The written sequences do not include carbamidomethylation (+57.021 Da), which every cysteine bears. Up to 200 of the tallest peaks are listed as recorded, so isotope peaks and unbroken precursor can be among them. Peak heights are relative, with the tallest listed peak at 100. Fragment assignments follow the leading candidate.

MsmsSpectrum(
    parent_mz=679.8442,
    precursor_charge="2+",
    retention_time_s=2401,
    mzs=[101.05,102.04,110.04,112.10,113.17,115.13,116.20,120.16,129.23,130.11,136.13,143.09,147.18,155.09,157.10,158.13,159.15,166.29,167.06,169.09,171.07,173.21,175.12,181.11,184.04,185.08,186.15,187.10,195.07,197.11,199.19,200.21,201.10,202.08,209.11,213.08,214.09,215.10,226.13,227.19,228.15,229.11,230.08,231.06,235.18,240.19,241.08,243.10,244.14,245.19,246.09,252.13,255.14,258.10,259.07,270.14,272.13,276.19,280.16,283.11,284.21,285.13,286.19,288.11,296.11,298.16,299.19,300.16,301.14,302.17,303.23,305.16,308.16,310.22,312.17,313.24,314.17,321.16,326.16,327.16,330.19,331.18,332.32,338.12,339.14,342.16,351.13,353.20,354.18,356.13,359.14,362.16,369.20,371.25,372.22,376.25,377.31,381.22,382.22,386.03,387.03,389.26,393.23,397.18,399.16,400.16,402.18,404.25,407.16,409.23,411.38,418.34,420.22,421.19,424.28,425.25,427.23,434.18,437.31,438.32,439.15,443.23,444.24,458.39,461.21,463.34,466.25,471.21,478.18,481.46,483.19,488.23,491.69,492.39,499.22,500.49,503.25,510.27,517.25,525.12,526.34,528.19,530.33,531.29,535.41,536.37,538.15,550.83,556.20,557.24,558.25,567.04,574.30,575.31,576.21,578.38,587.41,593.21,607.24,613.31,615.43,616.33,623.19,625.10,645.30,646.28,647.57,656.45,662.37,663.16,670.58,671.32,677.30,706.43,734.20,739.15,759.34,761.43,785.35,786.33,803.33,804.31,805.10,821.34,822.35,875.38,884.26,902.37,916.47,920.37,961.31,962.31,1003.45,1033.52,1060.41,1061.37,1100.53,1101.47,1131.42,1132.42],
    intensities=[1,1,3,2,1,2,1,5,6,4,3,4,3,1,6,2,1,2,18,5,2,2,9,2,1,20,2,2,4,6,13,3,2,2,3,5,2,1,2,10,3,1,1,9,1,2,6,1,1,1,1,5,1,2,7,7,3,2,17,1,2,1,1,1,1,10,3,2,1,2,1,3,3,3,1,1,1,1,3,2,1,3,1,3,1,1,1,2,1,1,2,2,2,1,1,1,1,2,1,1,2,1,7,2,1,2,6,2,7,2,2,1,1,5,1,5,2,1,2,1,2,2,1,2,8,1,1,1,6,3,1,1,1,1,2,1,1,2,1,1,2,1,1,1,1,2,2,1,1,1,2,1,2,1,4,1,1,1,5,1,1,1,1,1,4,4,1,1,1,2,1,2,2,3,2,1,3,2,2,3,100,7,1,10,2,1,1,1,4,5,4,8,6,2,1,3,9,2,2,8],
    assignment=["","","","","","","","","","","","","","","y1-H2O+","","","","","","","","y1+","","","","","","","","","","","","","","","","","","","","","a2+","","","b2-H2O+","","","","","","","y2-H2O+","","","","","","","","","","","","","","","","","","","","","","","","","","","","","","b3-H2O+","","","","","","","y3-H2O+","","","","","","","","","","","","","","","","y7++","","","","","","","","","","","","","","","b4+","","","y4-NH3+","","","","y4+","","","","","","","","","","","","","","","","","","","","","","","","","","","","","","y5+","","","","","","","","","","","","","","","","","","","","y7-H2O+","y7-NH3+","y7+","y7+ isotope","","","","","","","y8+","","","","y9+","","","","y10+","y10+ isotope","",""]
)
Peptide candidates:
* EEPSIPVETTTR	0.99
Mods: none
Formula: C57H95N15O23
Theoretical neutral mass: 1357.6725 Da
Matched intensity: 30%
Source protein: Putative GCN5-related N-acetyltransferase (SPN3US_0104, G5DEJ7)
Position in protein: 308-319
Taxon: Salmonella phage
Order not fixed by the main ion series: P6-V7

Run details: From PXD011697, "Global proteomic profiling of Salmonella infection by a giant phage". Taxon: Salmonella phage SPN3US. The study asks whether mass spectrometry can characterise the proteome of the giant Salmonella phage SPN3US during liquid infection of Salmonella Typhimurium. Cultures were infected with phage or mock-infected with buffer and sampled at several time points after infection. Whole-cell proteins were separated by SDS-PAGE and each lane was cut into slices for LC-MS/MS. Protein cleavage by trypsin. MS used: Orbitrap Fusion Lumos. The fragment scans are low resolution (about ±0.5 m/z).